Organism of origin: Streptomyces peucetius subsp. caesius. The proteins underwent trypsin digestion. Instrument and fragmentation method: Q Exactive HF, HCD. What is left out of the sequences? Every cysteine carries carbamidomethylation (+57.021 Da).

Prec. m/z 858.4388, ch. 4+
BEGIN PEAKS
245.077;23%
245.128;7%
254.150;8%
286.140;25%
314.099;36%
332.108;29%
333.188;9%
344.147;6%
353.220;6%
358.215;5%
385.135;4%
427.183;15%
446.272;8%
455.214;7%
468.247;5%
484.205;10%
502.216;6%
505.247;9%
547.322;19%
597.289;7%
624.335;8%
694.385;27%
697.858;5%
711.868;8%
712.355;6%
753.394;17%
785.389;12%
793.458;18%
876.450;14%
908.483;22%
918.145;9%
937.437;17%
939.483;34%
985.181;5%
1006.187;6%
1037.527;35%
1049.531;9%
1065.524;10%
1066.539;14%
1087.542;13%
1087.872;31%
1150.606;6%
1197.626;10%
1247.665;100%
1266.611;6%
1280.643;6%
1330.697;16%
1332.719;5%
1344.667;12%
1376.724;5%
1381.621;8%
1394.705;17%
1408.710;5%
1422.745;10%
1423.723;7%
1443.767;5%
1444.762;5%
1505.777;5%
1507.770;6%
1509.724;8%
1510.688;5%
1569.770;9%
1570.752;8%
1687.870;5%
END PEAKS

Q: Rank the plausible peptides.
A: AVDESIPQPERDVDKPFLM(+15.99)PIEDVFTITGR
Conf.: 99%

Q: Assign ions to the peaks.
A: internal-DE (245.077), internal-PF (245.128), b3 (286.140), internal-DES-18 (314.099), internal-DES (332.108), y3 (333.188), internal-VDE (344.147), internal-PFL (358.215), y4 (446.272), internal-PIED (455.214), b5-18 (484.205), b5 (502.216), internal-PFLM(+15.99) (505.247), y5 (547.322), b6-18 (597.289), y11^2 (624.335), y6 (694.385), y12^2 (697.858), b7 (712.355), y7 (793.458), y15^2 (876.450), y8 (908.483), y24^3 (939.483), y26^3 (1006.187), y9 (1037.527), y28^3 (1087.542), y28^3 13C (1087.872), y10 (1150.606), y11 (1247.665), y12-64 (1330.697), y24-64^2 (1376.724), y12 (1394.705), y24^2 (1408.710), y13 (1507.770)